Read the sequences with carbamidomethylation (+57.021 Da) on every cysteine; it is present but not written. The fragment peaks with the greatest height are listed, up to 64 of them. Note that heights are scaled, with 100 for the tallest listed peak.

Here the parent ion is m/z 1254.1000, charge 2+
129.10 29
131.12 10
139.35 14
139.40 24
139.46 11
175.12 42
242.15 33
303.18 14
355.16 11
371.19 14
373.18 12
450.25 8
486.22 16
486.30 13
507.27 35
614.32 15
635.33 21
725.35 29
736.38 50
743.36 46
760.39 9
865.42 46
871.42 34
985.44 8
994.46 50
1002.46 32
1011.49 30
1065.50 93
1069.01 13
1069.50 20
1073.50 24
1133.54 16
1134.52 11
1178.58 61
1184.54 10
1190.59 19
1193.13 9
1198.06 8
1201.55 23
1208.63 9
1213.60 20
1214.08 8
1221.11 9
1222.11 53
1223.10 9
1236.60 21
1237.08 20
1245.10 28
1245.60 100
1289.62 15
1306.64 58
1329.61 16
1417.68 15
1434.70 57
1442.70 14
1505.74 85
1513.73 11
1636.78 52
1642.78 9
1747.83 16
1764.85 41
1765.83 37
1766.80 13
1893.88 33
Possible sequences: {"LQEDKEQMAQQLAEETQGFQR": "99%"}
Mods: none; Calculated monoisotopic mass: 2506.1758 Da; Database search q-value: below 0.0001
Fragment ions: 175.12 y1, 242.15 b2, 303.18 y2, 371.19 b3, 450.25 y3, 486.22 b4, 507.27 y4, 614.32 b5, 635.33 y5, 725.35 b6-H2O, 736.38 y6, 743.36 b6, 865.42 y7, 871.42 b7, 994.46 y8, 1002.46 b8, 1011.49 y17 2+, 1065.50 y9, 1069.01 y18 2+, 1073.50 b9, 1133.54 y19 2+, 1178.58 y10, 1184.54 b10-NH3, 1201.55 b10, 1245.10 prec-H2O 2+, 1245.60 prec-NH3 2+, 1289.62 y11-NH3, 1306.64 y11, 1329.61 b11, 1417.68 y12-NH3, 1434.70 y12, 1442.70 b12, 1505.74 y13, 1513.73 b13, 1636.78 y14, 1642.78 b14, 1764.85 y15, 1893.88 y16

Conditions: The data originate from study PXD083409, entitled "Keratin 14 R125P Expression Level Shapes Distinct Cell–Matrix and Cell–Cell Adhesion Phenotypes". The material is from Homo sapiens. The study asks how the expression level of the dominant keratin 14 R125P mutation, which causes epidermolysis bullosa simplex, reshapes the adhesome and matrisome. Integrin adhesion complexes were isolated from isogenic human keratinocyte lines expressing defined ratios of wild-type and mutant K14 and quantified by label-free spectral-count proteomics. Conditions of this sample: material: integrin adhesion complexes from keratinocytes; time: 72 h culture; extract: DTBP-crosslinked integrin adhesion complex isolation, in-gel trypsin digestion. Enzyme: trypsin. The mass spectrometer used for acquisition was Q Exactive HF.